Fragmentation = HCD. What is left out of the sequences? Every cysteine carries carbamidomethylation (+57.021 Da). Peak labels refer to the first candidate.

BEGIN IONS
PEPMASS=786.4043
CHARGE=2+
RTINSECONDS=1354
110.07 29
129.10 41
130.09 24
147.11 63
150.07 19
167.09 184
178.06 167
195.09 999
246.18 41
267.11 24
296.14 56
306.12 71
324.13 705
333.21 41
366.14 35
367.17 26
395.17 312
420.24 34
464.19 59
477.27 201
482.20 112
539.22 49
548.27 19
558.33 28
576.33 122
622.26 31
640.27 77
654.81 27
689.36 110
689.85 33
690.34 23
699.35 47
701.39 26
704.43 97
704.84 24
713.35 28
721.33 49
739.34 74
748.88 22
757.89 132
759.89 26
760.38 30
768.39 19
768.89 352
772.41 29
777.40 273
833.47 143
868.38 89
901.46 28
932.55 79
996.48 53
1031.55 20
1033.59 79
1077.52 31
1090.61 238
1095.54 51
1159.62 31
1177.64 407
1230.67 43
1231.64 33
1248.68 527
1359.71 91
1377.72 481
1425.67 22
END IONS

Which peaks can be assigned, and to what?
imm H = 110.07; y1-H2O+ = 129.10; y1-NH3+ = 130.09; y1+ = 147.11; a2+ = 167.09; b2+ = 195.09; y2+ = 246.18; int(HE) = 267.11; a3+ = 296.14; b3-H2O+ = 306.12; b3+ = 324.13; y3+ = 333.21; a4+ = 367.17; b4+ = 395.17; y4+ = 420.24; b5-H2O+ = 464.19; y5+ = 477.27; b5+ = 482.20; b6+ = 539.22; b11++ = 548.27; y6+ = 576.33; b7-H2O+ = 622.26; b7+ = 640.27; b14-H2O++ = 654.81; y14++ = 689.36; y7+ = 704.43; b15-NH3++ = 704.84; b15++ = 713.35; b8-H2O+ = 721.33; b8+ = 739.34; y15-H2O++ = 748.88; y15++ = 757.89; prec-H2O++ = 777.40; y8+ = 833.47; b9+ = 868.38; y9+ = 932.55; b10+ = 996.48; y10+ = 1033.59; b11-H2O+ = 1077.52; y11+ = 1090.61; b11+ = 1095.54; y12-H2O+ = 1159.62; y12+ = 1177.64; y13-H2O+ = 1230.67; y13+ = 1248.68; y14-H2O+ = 1359.71; y14+ = 1377.72

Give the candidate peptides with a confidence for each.
#1 GHEASGTVEKVGSSVK - 99%

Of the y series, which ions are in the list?
y1, y2, y3, y4, y5, y6, y7, y8, y9, y10, y11, y12, y13, y14 and y15.

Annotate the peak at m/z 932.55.
mz=932.55; ion=y9+; description=the last 9 residues (VEKVGSSVK), charge 1+